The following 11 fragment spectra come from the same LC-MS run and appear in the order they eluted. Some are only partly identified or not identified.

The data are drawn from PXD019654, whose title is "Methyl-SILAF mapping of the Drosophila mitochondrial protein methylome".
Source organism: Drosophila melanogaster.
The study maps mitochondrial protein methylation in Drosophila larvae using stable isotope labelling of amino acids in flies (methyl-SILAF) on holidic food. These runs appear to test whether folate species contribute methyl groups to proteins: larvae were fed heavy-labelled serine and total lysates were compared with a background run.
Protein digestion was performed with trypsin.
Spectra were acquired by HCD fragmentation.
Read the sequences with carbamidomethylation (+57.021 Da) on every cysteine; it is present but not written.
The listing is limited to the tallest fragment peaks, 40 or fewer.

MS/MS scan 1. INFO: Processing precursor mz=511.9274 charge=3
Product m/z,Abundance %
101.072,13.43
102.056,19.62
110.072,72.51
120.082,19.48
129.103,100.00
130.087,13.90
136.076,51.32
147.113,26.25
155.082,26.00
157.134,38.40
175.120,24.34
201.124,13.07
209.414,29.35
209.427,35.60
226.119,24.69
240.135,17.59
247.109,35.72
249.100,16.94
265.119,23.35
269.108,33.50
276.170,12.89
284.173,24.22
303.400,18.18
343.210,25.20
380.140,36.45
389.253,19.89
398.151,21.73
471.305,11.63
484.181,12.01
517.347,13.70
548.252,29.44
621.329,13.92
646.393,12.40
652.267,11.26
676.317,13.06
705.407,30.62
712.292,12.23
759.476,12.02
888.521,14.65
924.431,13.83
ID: EYSEHELEKITR
P(correct): 0.90
Molecular formula: C66H104N18O24 | Monoisotopic mass: 1532.7471 Da | Error: +8.6 ppm | Backbone bonds with an ion: 8 of 11
Labelled peaks: 102.056: a1 | 110.072: imm(H) | 136.076: imm(Y) | 175.120: y1 | 265.119: a2 | 276.170: y2 | 389.253: y3 | 517.347: y4 | 621.329: y10 2+ | 646.393: y5 | 759.476: y6 | 888.521: y7

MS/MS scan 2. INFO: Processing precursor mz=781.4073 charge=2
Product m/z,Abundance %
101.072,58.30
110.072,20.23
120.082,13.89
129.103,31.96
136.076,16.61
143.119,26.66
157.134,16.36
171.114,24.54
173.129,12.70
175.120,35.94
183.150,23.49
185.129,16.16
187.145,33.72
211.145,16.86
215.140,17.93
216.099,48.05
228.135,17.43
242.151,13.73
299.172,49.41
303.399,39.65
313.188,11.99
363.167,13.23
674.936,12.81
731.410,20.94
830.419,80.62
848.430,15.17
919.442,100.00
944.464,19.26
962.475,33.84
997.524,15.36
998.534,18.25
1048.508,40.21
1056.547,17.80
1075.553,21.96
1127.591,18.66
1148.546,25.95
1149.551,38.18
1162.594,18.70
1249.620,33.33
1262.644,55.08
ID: IAQSSINW(ox)SALAER
P(correct): 0.70
Also possible: another sequence or form (confidence 0.30)
Labelled peaks: 101.072: imm(Q) | 157.134: a2 | 175.120: y1 | 185.129: b2 | 313.188: b3 | 830.419: y7-H2O | 848.430: y7 | 944.464: y8-H2O | 962.475: y8 | 1075.553: y9 | 1162.594: y10 | 1249.620: y11

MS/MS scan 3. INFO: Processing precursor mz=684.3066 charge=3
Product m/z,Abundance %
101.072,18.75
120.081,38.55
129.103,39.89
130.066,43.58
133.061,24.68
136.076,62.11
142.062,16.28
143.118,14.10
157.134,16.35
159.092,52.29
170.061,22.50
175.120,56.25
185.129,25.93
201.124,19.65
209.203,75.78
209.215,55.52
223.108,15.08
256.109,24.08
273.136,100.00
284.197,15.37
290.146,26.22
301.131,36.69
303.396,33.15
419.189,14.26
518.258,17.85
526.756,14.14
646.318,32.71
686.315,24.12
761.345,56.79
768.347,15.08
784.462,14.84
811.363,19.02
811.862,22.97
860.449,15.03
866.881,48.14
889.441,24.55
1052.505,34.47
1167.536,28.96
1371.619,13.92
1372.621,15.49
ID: NWQSYGFDYKDQVEDR picked at isotope +1
P(correct): 0.99
Molecular formula: C91H124N24O31 | Monoisotopic mass: 2048.8864 Da | Backbone bonds with an ion: 12 of 15
Labelled peaks: 101.072: imm(Q) | 120.081: imm(F) | 136.076: imm(Y) | 159.092: imm(W) | 175.120: y1 | 273.136: a2 | 290.146: y2 | 301.131: b2 | 419.189: y3 | 518.258: y4 | 526.756: y8 2+ | 646.318: y5 | 686.315: y11 2+ | 761.345: y6 | 811.363: y13 2+ | 811.862: y13 2+ isotope | 866.881: y14-NH3 2+ | 889.441: y7 | 1052.505: y8 | 1167.536: y9 | 1371.619: y11 | 1372.621: y11 isotope

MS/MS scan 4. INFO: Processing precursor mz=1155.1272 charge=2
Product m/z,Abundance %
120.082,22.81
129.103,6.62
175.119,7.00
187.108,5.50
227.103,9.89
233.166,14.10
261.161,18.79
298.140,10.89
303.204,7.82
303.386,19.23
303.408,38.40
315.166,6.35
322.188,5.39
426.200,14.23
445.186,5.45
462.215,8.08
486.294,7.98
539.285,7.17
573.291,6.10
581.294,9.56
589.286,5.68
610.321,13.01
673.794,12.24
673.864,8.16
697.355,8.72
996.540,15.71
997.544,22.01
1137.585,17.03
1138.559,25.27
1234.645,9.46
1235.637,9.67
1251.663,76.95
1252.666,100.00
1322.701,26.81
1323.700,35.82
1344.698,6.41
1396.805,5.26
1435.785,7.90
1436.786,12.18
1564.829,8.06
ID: FIVSPEAQLAPGTPLNVNHFR picked at isotope +2
P(correct): 0.85
Also possible: another sequence or form (confidence 0.15)
Molecular formula: C106H163N29O29 | Monoisotopic mass: 2306.2172 Da | Backbone bonds with an ion: 8 of 20
Labelled peaks: 120.082: imm(F) | 175.119: y1 | 233.166: a2 | 261.161: b2 | 298.140: internal PEA | 322.188: y2 | 426.200: internal PEAQ | 539.285: internal PEAQL | 573.291: y4 | 610.321: internal PEAQLA | 996.540: y8 | 997.544: y8 isotope | 1137.585: y10-NH3 | 1234.645: y11-NH3 | 1251.663: y11 | 1252.666: y11 isotope | 1322.701: y12 | 1323.700: y12 isotope | 1435.785: y13 | 1436.786: y13 isotope

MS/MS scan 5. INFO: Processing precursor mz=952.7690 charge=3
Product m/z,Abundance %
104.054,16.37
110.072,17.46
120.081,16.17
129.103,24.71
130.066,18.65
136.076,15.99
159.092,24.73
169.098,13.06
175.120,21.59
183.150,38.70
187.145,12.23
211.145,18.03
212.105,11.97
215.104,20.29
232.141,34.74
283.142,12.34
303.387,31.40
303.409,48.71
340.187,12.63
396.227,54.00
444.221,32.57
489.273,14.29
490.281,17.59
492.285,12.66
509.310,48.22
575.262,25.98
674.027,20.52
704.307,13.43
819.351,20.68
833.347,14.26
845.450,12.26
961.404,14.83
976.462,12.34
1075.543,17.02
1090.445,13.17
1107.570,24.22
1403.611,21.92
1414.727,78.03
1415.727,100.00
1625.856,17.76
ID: VDLTNDEGVSWHVAELEQEEMPDGR picked at isotope +1
P(correct): 0.85
Also possible: another sequence or form (confidence 0.15)
Molecular formula: C120H183N33O46S | Monoisotopic mass: 2854.2716 Da | Backbone bonds with an ion: 10 of 24
Labelled peaks: 104.054: imm(M) | 110.072: imm(H) | 159.092: imm(W) | 175.120: y1 | 215.104: b2 | 232.141: y2 | 444.221: y4 | 575.262: y5 | 704.307: y6 | 833.347: y7 | 961.404: y8 | 1090.445: y9 | 1403.611: y12

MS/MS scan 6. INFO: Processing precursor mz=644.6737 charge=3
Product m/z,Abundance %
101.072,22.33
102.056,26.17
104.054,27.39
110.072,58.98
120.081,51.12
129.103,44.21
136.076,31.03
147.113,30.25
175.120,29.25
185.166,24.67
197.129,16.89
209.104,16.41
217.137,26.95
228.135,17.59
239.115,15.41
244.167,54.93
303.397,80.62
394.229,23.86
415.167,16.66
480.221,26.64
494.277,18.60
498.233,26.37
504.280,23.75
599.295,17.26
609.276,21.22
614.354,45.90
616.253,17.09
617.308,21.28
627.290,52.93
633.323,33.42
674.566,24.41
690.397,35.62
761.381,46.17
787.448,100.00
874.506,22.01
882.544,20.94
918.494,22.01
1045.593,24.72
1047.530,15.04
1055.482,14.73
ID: LVTEAEQIEMPPVTFAR picked at isotope +1
P(correct): 0.90
Molecular formula: C86H139N21O27S | Monoisotopic mass: 1929.9870 Da | Backbone bonds with an ion: 6 of 16
Labelled peaks: 101.072: imm(Q) | 102.056: imm(E) | 104.054: imm(M) | 120.081: imm(F) | 175.120: y1 | 185.166: a2 | 394.229: y7 2+ | 494.277: y4 | 690.397: y6 | 787.448: y7 | 918.494: y8 | 1047.530: y9

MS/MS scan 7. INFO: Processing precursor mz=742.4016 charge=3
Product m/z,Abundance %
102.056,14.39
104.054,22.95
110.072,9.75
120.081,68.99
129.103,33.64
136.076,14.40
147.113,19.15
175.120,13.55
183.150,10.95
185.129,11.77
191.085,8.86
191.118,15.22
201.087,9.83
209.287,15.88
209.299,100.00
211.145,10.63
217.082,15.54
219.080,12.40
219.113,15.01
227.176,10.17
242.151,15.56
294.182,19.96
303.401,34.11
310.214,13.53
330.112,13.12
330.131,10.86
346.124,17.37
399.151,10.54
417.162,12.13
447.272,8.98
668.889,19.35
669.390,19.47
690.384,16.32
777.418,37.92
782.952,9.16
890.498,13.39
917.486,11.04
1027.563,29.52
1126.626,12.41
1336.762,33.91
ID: MSEEALAGVPLVHISPEGIFK picked at isotope +1
P(correct): 0.90
Molecular formula: C101H162N24O30S | Monoisotopic mass: 2223.1609 Da | Backbone bonds with an ion: 9 of 20
Labelled peaks: 102.056: imm(E) | 104.054: imm(M) | 110.072: imm(H) | 120.081: imm(F) | 129.103: y1-H2O | 147.113: y1 | 183.150: internal PL-CO | 185.129: internal AL | 191.085: a2 | 201.087: internal EA | 211.145: internal PL | 217.082: internal SE | 219.080: b2 | 242.151: internal LAG | 294.182: y2 | 310.214: internal VPL | 330.112: b3-H2O | 330.131: internal EEA | 346.124: internal SEE | 417.162: internal SEEA | 447.272: internal PLVH | 668.889: y12 2+ | 669.390: y12 2+ isotope | 690.384: y6 | 777.418: y7 | 890.498: y8 | 1027.563: y9 | 1126.626: y10 | 1336.762: y12

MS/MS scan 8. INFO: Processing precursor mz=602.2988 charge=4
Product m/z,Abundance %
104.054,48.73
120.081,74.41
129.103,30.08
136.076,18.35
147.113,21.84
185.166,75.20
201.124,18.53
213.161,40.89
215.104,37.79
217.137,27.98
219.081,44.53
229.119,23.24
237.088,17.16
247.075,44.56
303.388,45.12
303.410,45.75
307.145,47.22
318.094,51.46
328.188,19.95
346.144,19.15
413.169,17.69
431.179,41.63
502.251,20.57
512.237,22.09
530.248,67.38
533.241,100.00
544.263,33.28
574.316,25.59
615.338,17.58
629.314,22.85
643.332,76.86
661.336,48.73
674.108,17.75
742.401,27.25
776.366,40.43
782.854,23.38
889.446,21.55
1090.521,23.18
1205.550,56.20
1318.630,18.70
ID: LVSDDLVVDMIDSNLDKPECK picked at isotope +1
P(correct): 0.99
Molecular formula: C101H169N25O38S2 | Monoisotopic mass: 2404.1502 Da | Backbone bonds with an ion: 15 of 20
Labelled peaks: 104.054: imm(M) | 129.103: y1-H2O | 147.113: y1 | 185.166: a2 | 201.124: internal DL-CO | 213.161: b2 | 215.104: internal VD | 219.081: internal DM-CO | 229.119: internal DL | 247.075: internal DM | 307.145: y2 | 318.094: internal SDD | 328.188: internal DLV | 346.144: internal VDM | 431.179: internal SDDL | 502.251: y8 2+ | 512.237: b5-H2O | 530.248: b5 | 533.241: y4 | 615.338: a6 | 643.332: b6 | 661.336: y5 | 742.401: b7 | 776.366: y6 | 782.854: y13 2+ | 889.446: y7 | 1090.521: y9 | 1205.550: y10 | 1318.630: y11

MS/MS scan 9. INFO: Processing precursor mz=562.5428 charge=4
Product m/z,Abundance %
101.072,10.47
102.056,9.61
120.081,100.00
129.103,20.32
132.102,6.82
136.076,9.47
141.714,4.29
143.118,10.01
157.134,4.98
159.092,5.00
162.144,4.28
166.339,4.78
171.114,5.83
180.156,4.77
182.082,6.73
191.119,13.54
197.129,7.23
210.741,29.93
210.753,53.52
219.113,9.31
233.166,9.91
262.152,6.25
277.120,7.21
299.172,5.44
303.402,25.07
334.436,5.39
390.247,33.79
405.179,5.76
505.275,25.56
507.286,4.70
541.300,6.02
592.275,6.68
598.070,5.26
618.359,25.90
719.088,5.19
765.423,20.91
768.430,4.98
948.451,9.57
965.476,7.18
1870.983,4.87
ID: QLEHTLNEFEQLFLN(deam)SRK
P(correct): 0.90
Molecular formula: C100H155N27O32 | Monoisotopic mass: 2246.1331 Da | Error: +4.0 ppm | Backbone bonds with an ion: 5 of 17
Labelled peaks: 101.072: a1 | 102.056: imm(E) | 120.081: imm(F) | 129.103: y1-H2O | 277.120: internal EF | 390.247: y3 | 405.179: internal FEQ | 505.275: y4 | 592.275: b5-NH3 | 618.359: y5 | 765.423: y6 | 948.451: b8-NH3 | 965.476: b8

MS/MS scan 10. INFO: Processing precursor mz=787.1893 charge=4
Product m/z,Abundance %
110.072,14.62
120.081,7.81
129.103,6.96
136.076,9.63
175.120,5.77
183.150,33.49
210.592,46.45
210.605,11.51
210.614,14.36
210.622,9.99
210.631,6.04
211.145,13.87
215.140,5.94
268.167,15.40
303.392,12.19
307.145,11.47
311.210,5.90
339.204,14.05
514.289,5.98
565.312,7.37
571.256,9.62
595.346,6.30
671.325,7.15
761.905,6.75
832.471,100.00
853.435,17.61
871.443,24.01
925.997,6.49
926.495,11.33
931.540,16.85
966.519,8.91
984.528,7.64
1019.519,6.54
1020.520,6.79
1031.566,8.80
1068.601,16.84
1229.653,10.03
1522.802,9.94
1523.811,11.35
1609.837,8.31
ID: ITVAEVEEIVPIGALSPDEIHVPGIYINR picked at isotope +2
P(correct): 0.90
Molecular formula: C143H231N35O44 | Monoisotopic mass: 3142.6914 Da | Backbone bonds with an ion: 12 of 28
Labelled peaks: 110.072: imm(H) | 136.076: imm(Y) | 175.120: y1 | 183.150: internal PI-CO | 211.145: internal PI | 215.140: b2 | 268.167: internal PIG | 339.204: internal PIGA | 514.289: b5 | 565.312: y4 | 595.346: b6-H2O | 761.905: y13 2+ | 832.471: y7 | 853.435: b8-H2O | 871.443: b8 | 925.997: y17 2+ | 926.495: y17 2+ isotope | 931.540: y8 | 966.519: b9-H2O | 984.528: b9 | 1068.601: y9 | 1522.802: y13 | 1523.811: y13 isotope | 1609.837: y14

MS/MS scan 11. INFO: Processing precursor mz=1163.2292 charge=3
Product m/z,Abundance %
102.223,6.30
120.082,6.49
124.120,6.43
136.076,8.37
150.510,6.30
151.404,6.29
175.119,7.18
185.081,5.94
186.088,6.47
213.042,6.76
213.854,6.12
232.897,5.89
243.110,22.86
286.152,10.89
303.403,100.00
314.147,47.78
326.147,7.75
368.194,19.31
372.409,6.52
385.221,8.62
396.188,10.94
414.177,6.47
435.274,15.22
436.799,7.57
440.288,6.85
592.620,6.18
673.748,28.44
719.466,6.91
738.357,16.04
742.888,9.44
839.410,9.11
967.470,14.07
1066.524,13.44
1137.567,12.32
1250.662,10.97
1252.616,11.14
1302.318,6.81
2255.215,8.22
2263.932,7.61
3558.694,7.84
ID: GANAVGYTSYPDNVVYKFCELAVQTGMDIFR picked at isotope +2
P(correct): 0.85
Also possible: another sequence or form (confidence 0.15)
Molecular formula: C156H233N39O48S2 | Monoisotopic mass: 3484.6432 Da | Backbone bonds with an ion: 9 of 30
Labelled peaks: 120.082: imm(F) | 136.076: imm(Y) | 175.119: y1 | 243.110: b3 | 286.152: a4 | 314.147: b4 | 396.188: b5-NH3 | 435.274: y3 | 738.357: y6 | 839.410: y7 | 967.470: y8 | 1137.567: y10 | 1250.662: y11